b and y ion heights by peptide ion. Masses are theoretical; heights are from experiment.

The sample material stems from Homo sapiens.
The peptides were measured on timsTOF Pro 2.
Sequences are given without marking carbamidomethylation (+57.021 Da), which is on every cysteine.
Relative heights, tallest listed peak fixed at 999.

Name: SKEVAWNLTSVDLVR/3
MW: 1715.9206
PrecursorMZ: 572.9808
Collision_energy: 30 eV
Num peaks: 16
345.177 367 b3
387.271 309 y3
395.227 573 y7++
408.206 309 b7++
451.769 411 y8++
502.298 323 y4
515.272 955 b9++
515.282 646 b5
601.367 353 y5
688.399 691 y6
701.362 162 b6
789.446 999 y7
815.405 691 b7
902.531 881 y8
1116.568 176 b10
1273.690 294 y11

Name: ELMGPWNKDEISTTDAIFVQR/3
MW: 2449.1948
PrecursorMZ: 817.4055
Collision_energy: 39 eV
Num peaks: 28
243.134 619 b2
303.178 321 y2
367.221 999 y6++
374.174 547 b3
402.246 452 y3
536.250 583 b9++
549.314 833 y4
600.771 701 b10++
662.398 511 y5
700.829 166 b12++
733.436 820 y6
828.371 143 b7
848.462 464 y7
859.391 583 b15++
949.510 868 y8
956.466 285 b8
961.984 297 y16++
1010.510 131 y17++
1039.021 404 y18++
1050.558 904 y9
1071.493 250 b9
1074.520 238 b19++
1137.590 274 y10
1200.535 250 b10
1250.674 321 y11
1313.620 143 b11
1379.717 262 y12
1400.651 642 b12

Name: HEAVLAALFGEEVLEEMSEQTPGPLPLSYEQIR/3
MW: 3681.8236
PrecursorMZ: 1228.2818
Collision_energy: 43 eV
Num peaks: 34
288.203 837 y2
416.262 487 y3
437.214 687 b4
545.304 637 y4
550.298 162 b5
683.854 562 b13++
685.377 999 y12++
692.373 125 b7
708.367 137 y5
735.901 150 y13++
795.400 549 y6
799.930 350 y14++
805.457 587 b8
869.438 450 b16++
952.525 350 b9
978.475 699 b18++
1005.536 612 y8
1042.996 475 b19++
1102.531 250 y19++
1107.025 387 b20++
1157.549 599 b21++
1159.073 337 y20++
1215.673 562 y10
1234.586 125 b23++
1267.632 262 b12
1272.695 949 y11
1339.655 287 b25++
1366.160 137 y24++
1366.700 150 b13
1369.747 125 y12
1444.723 300 b27++
1470.795 337 y13
1488.239 275 b28++
1608.827 137 b15